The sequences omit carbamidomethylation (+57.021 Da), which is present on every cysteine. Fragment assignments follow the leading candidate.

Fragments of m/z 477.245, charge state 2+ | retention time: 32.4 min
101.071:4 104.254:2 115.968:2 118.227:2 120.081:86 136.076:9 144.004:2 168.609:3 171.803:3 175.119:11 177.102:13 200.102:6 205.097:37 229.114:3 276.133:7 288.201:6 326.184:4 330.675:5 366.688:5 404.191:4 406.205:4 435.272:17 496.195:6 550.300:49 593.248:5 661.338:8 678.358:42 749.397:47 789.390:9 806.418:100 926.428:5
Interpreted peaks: y1 +R 175.119, y2 +L 288.201, y3 +F 435.272, y4 +D 550.300, y5 +Q 678.358, y6 +A 749.397, y7 +G 806.418, b2 +FG 205.097, b3 +A 276.133, b4 +Q 404.191, y5-NH3 661.338, y5-H2O 2+ 330.675, y6-NH3 2+ 366.688, y7-NH3 789.390, a2 177.102, internal-AQ 200.102, immonium Q 101.071, immonium F 120.081
Sequence: FGAQDFLR
Estimated probability: 99%
Residues whose order the peaks leave open: none

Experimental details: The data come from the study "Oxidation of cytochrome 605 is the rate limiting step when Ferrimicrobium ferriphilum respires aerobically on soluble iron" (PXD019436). The biological source of the sample is Ferrimicrobium acidiphilum DSM 19497. Digested with trypsin. Instrument: Orbitrap Fusion, HCD.